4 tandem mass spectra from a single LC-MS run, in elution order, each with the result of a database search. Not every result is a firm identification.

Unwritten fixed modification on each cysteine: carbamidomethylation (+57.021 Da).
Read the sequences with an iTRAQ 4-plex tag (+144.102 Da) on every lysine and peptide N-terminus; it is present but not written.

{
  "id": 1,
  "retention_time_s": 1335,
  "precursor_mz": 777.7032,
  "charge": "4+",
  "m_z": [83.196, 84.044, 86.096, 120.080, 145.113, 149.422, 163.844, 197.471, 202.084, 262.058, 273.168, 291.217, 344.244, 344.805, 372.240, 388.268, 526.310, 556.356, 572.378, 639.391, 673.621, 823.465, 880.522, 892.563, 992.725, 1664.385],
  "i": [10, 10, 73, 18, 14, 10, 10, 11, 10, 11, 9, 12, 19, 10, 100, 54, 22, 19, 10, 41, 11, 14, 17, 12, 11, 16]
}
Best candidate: AGVPGIPPNSTLVFDVELLDVKPAPK at M+2
Reliability: weak
Also possible: AGVPGIPPN(deam)STLVFDVELLDVKPAPK at M+1 - weak
A deamidated peptide is hard to tell from a heavier isotope of the unmodified one.
Fragment assignments for the first candidate: imm E-H2O at 84.044 | imm L/I at 86.096 | imm F at 120.080 | internal NS at 202.084 | b(2) at 273.168 | y(1) at 291.217 | a(3) at 344.244 | b(3) at 372.240 | y(2) at 388.268 | b(5) at 526.310 | y(4) at 556.356 | b(6) at 639.391

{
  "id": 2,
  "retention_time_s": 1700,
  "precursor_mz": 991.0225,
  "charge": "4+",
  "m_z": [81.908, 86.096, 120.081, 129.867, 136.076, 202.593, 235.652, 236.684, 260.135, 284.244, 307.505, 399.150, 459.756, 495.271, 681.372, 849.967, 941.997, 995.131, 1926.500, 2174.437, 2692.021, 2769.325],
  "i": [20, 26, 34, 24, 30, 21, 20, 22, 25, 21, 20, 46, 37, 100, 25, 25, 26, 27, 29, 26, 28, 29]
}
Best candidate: TGSITSVQAVYVPADDLTDPSPATTFAHLDATVVLSR at M+1
Reliability: weak
Also possible: -
Fragment assignments: imm L/I at 86.096 | imm F at 120.081 | imm Y at 136.076 | internal PADD at 399.150 | y(16)^2+ at 849.967 | y(18)^2+ at 941.997

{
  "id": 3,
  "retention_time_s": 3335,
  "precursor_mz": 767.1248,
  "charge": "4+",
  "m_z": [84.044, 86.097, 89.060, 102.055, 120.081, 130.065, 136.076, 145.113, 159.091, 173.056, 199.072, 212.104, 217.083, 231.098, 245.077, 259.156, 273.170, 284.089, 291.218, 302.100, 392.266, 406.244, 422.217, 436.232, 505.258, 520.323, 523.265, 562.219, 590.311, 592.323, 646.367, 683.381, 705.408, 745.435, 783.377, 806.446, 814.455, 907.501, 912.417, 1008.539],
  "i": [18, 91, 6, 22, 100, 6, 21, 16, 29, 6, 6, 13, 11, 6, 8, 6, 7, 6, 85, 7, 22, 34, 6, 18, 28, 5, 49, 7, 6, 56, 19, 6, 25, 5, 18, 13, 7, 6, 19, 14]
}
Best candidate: QYPIVSIEDGLDESDWDGFAYQTK at M+1
Reliability: strong
Also possible: -
Theoretical neutral mass: 3063.4593 Da | Explained intensity: 60% | Cleavages seen: 8 of 23 | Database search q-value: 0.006
Fragment assignments: imm E-H2O at 84.044 | imm L/I at 86.097 | imm E at 102.055 | imm F at 120.081 | imm Y at 136.076 | imm W at 159.091 | internal DG at 173.056 | internal ES-H2O at 199.072 | internal ES at 217.083 | internal ED at 245.077 | b(1) at 273.170 | internal EDG-H2O at 284.089 | y(1) at 291.218 | internal EDG at 302.100 | y(2) at 392.266 | b(2) at 436.232 | y(3) at 520.323 | b(4) at 646.367 | y(4) at 683.381 | b(5) at 745.435 | b(6)-H2O at 814.455

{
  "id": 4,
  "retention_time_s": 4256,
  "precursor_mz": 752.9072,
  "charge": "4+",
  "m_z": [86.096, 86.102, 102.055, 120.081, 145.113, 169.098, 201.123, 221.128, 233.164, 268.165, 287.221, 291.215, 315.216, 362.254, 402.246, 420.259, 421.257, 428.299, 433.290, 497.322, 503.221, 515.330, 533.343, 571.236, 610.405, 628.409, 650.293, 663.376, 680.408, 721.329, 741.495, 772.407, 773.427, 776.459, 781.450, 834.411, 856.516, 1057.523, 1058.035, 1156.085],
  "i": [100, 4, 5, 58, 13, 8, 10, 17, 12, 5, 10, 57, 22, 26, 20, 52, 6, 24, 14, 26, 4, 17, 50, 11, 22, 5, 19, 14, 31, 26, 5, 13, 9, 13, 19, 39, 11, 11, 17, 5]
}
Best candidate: GIISILDEECLRPGEATDLTFLEK at M+1
Reliability: very strong
Also possible: -
Theoretical neutral mass: 3006.5827 Da | Explained intensity: 72% | Cleavages seen: 13 of 23 | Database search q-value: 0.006
Fragment assignments: imm L/I at 86.096 | imm E at 102.055 | imm F at 120.081 | internal IS at 201.123 | a(2) at 287.221 | y(1) at 291.215 | b(2) at 315.216 | y(2)-H2O at 402.246 | y(2) at 420.259 | b(3) at 428.299 | b(4)-H2O at 497.322 | b(4) at 515.330 | y(3) at 533.343 | internal PGEATD at 571.236 | b(5)-H2O at 610.405 | b(5) at 628.409 | y(4)-NH3 at 663.376 | y(4) at 680.408 | b(6) at 741.495 | b(12)^2+ at 772.407 | y(5) at 781.450 | b(7) at 856.516 | b(18)^2+ at 1057.523 | b(20)-NH3^2+ at 1156.085

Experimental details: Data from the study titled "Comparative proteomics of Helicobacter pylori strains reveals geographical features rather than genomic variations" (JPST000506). Sample details: organism: Helicobacter pylori. Digestion enzyme: trypsin.